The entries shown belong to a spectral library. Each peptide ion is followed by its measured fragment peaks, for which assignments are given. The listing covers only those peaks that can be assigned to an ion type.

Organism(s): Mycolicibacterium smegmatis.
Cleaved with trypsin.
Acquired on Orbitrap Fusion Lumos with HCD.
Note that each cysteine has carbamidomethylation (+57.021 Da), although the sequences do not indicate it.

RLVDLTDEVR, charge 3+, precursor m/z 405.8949
175.118, 16.1 (y1)
217.081, 4.9 (internal-TD)
245.076, 7.7 (internal-DE)
257.159, 4.7 (y2-17)
270.192, 9.8 (b2)
274.186, 32.6 (y2)
341.264, 4.4 (a3)
369.259, 9.8 (b3)
385.217, 2.8 (y3-18)
403.228, 20.3 (y3)
484.285, 100.0 (b4)
501.228, 3.2 (y4-17)
518.254, 35.9 (y4)
597.368, 26.0 (b5)
601.296, 2.8 (y5-18)
619.301, 18.2 (y5)
P(correct): 99%